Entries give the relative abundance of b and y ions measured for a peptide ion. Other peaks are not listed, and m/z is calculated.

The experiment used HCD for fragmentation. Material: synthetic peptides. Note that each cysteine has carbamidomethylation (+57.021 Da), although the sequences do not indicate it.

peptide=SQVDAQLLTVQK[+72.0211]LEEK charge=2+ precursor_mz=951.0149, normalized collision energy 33
• 147.113 → 80 (y(1))
• 216.098 → 1000 (b(2))
• 276.155 → 74 (y(2))
• 315.166 → 153 (b(3))
• 405.198 → 88 (y(3))
• 430.193 → 98 (b(4))
• 501.230 → 109 (b(5))
• 518.282 → 163 (y(4))
• 629.289 → 73 (b(6))
• 718.398 → 238 (y(5))
• 742.373 → 89 (b(7))
• 846.457 → 275 (y(6))
• 855.457 → 33 (b(8))
• 945.525 → 234 (y(7))
• 1046.573 → 498 (y(8))
• 1159.657 → 410 (y(9))
• 1272.741 → 273 (y(10))
• 1383.748 → 58 (b(12))
• 1400.800 → 109 (y(11))
• 1471.837 → 77 (y(12))
• 1586.864 → 121 (y(13))
• 1685.932 → 50 (y(14))

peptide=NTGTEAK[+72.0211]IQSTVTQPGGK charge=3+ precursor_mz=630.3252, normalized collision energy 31
• 131.081 → 22 (y(3)^2+)
• 147.113 → 163 (y(1))
• 179.608 → 24 (y(4)^2+)
• 204.134 → 76 (y(2))
• 216.098 → 434 (b(2))
• 261.156 → 58 (y(3))
• 343.695 → 43 (y(7)^2+)
• 358.208 → 1000 (y(4))
• 374.167 → 52 (b(4))
• 387.685 → 69 (b(7)^2+)
• 444.227 → 117 (b(8)^2+)
• 486.267 → 63 (y(5))
• 501.764 → 24 (y(10)^2+)
• 508.256 → 41 (b(9)^2+)
• 574.247 → 211 (b(6))
• 587.315 → 521 (y(6))
• 658.364 → 3 (y(12)^2+)
• 686.383 → 191 (y(7))
• 702.354 → 15 (b(13)^2+)
• 766.384 → 22 (b(14)^2+)
• 774.363 → 180 (b(7))
• 787.431 → 316 (y(8))
• 808.928 → 64 (y(15)^2+)
• 814.910 → 20 (b(15)^2+)
• 843.421 → 17 (b(16)^2+)
• 874.463 → 417 (y(9))
• 887.447 → 62 (b(8))
• 1002.521 → 181 (y(10))
• 1015.505 → 24 (b(9))
• 1102.537 → 7 (b(10))
• 1115.605 → 57 (y(11))
• 1386.759 → 7 (y(13))

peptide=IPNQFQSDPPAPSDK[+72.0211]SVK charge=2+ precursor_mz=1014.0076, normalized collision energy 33
• 147.113 → 27 (y(1))
• 211.144 → 49 (b(2))
• 246.181 → 26 (y(2))
• 325.187 → 51 (b(3))
• 333.213 → 38 (y(3))
• 453.246 → 95 (b(4))
• 533.329 → 107 (y(4))
• 549.295 → 19 (y(10)^2+)
• 600.314 → 56 (b(5))
• 648.356 → 21 (y(5))
• 650.325 → 10 (y(12)^2+)
• 728.373 → 57 (b(6))
• 832.441 → 282 (y(7))
• 903.478 → 69 (y(8))
• 930.432 → 210 (b(8))
• 957.466 → 20 (y(17)^2+)
• 1000.531 → 106 (y(9))
• 1097.584 → 1000 (y(10))
• 1195.574 → 44 (b(11))
• 1212.611 → 35 (y(11))
• 1299.643 → 41 (y(12))
• 1427.701 → 13 (y(13))
• 1574.770 → 20 (y(14))

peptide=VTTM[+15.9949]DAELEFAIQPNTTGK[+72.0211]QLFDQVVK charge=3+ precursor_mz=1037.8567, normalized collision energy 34
• 147.113 → 426 (y(1))
• 173.128 → 217 (y(3)^2+)
• 201.123 → 110 (b(2))
• 246.181 → 365 (y(2))
• 345.250 → 161 (y(3))
• 449.206 → 47 (b(4))
• 473.308 → 302 (y(4))
• 564.233 → 64 (b(5))
• 588.335 → 337 (y(5))
• 635.271 → 117 (b(6))
• 735.404 → 367 (y(6))
• 764.313 → 292 (b(7))
• 823.941 → 361 (y(14)^2+)
• 848.488 → 430 (y(7))
• 877.397 → 284 (b(8))
• 976.546 → 320 (y(8))
• 1006.440 → 894 (b(9))
• 1153.508 → 224 (b(10))
• 1176.662 → 142 (y(9))
• 1224.545 → 267 (b(11))
• 1233.684 → 540 (y(10))
• 1334.731 → 256 (y(11))
• 1337.629 → 57 (b(12))
• 1435.779 → 170 (y(12))
• 1549.822 → 118 (y(13))
• 1646.875 → 1000 (y(14))